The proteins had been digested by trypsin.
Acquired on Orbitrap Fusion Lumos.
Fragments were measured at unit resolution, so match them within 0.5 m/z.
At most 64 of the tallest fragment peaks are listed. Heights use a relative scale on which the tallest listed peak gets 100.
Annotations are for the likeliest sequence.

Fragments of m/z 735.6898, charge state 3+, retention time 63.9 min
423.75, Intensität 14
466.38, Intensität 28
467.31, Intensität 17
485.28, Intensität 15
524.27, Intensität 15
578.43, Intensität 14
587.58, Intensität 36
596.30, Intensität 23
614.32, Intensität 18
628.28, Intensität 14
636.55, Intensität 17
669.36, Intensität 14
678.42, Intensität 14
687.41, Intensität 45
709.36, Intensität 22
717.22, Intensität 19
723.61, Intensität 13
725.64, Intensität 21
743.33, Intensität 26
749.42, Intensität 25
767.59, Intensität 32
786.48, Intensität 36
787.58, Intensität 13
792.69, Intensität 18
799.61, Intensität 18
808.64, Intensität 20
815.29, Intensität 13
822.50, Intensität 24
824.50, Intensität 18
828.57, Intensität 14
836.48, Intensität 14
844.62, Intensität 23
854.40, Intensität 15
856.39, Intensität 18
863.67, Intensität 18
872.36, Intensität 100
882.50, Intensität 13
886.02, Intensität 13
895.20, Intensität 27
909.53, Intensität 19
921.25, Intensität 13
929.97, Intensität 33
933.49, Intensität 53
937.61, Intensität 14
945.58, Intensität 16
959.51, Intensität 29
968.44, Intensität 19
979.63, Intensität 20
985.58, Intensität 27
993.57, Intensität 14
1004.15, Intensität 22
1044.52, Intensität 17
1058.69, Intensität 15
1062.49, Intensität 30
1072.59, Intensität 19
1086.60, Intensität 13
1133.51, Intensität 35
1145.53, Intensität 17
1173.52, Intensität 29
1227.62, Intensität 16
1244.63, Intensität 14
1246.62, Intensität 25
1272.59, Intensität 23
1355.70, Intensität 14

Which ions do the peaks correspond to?
524.27  y4
687.41  y5 +Y
786.48  y6 +V
933.49  y7 +F
1062.49  y8 +E
1133.51  y9 +A
1246.62  y10 +L
749.42  b6
423.75  b7(2+) +P
959.51  b8 +L
1072.59  b9 +L
1272.59  b11 +AE
669.36  y5-18
787.58  y6 13C

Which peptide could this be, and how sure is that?
YAEDRNPLLAEFVYEYGR
Chance of being right: 99%
Close rivals: -